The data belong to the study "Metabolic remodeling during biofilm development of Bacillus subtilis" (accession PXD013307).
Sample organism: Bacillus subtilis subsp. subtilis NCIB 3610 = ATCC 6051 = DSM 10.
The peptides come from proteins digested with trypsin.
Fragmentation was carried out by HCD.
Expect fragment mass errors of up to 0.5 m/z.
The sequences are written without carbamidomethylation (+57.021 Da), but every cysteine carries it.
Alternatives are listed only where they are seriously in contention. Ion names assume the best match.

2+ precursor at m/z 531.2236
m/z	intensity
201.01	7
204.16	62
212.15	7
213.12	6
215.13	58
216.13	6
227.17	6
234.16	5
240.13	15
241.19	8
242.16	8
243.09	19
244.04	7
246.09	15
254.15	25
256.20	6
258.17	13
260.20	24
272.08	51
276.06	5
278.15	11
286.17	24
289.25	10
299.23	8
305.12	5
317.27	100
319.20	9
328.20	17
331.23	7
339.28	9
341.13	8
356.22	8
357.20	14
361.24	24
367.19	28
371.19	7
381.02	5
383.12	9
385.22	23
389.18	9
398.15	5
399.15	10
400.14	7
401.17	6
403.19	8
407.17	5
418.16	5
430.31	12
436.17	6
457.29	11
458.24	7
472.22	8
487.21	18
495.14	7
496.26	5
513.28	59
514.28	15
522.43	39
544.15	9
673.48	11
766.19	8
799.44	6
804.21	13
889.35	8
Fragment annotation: b2-H2O = 240.13; b2 = 258.17; y2-H2O = 260.20; y2 = 278.15; b5²⁺ or y5-H2O²⁺ = 328.20; a3 = 361.24; b3-H2O = 371.19; b3 = 389.18; y3 = 407.17; precursor-H2O²⁺ = 522.43; y4 = 544.15; y5 = 673.48; b6-H2O = 766.19; y6 = 804.21
Proposed peptides:
1. EQMEHEMK [99%]
Formula: C42H68N12O16S2 | Monoisotopic mass: 1060.4318 Da | Mass error: +0.8 ppm | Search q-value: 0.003 | Source protein: UvrABC system protein B (uvrB, P37954) | Protein positions: 629-636 | Organism: Bacillus subtilis | Observed mass: 1060.433 Da | Termini: one end was not made by the enzyme